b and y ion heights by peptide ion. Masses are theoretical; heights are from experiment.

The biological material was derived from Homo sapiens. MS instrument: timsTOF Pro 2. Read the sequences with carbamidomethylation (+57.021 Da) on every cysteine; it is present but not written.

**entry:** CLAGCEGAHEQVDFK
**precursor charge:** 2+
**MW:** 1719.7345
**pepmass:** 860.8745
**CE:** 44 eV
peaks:
• 274.122   37 (b2)
• 294.181   52 (y2)
• 345.159   21 (b3)
• 402.181   53 (b4)
• 409.208   100 (y3)
• 562.211   36 (b5)
• 636.335   58 (y5)
• 691.254   45 (b6)
• 902.437   13 (y7)
• 1030.495   75 (y9)
• 1213.472   39 (b11)
• 1376.590   21 (y12)
• 1447.627   32 (y13)
//

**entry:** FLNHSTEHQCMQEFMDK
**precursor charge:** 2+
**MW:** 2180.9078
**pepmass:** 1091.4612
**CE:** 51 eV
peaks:
• 393.180   81 (y3)
• 512.262   67 (b4)
• 540.249   100 (y4)
• 599.294   85 (b5)
• 669.291   36 (y5)
• 700.341   65 (b6)
• 797.350   73 (y6)
• 829.384   57 (b7)
• 1353.538   32 (y10)
//

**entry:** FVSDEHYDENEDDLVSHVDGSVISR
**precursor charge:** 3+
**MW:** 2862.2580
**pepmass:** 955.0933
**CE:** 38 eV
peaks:
• 561.336   84 (y5)
• 578.309   61 (y11++)
• 618.357   59 (y6)
• 634.852   81 (y12++)
• 692.365   88 (y13++)
• 733.384   89 (y7)
• 749.878   64 (y14++)
• 832.452   89 (y8)
• 969.511   50 (y9)
• 1056.543   100 (y10)
• 1065.948   41 (b18++)
• 1074.988   69 (y19++)
• 1123.461   59 (b19++)
• 1143.517   66 (y20++)
• 1345.080   79 (b24++)
//

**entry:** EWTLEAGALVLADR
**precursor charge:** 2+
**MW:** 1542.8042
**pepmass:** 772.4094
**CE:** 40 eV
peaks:
• 361.183   100 (y3)
• 417.177   45 (b3)
• 573.336   74 (y5)
• 686.420   40 (y6)
• 757.457   52 (y7)
• 814.478   51 (y8)
• 885.515   54 (y9)
• 971.483   35 (b9)
• 1014.558   29 (y10)
• 1127.642   46 (y11)
//

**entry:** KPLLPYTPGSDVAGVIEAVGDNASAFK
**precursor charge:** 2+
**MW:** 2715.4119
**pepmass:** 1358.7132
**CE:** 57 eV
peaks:
• 452.250   36 (y4)
• 452.323   90 (b4)
• 637.330   52 (y6)
• 809.379   69 (y8)
• 813.487   76 (b7)
• 979.484   100 (y10)
• 1108.527   76 (y11)
• 1169.620   48 (b11)
//

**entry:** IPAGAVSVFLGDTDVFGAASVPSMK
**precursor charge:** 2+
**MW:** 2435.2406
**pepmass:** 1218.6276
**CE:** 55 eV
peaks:
• 410.240   31 (b5)
• 462.238   68 (y4)
• 509.308   100 (b6)
• 561.307   62 (y5)
• 596.340   63 (b7)
• 648.339   35 (y6)
• 695.409   61 (b8)
• 719.376   61 (y7)
• 842.477   40 (b9)
• 847.434   37 (y9)
• 955.561   59 (b10)
• 994.503   41 (y10)
• 1093.571   95 (y11)
• 1127.609   46 (b12)
• 1228.657   42 (b13)
• 1309.646   30 (y13)
• 1424.673   10 (y14)
//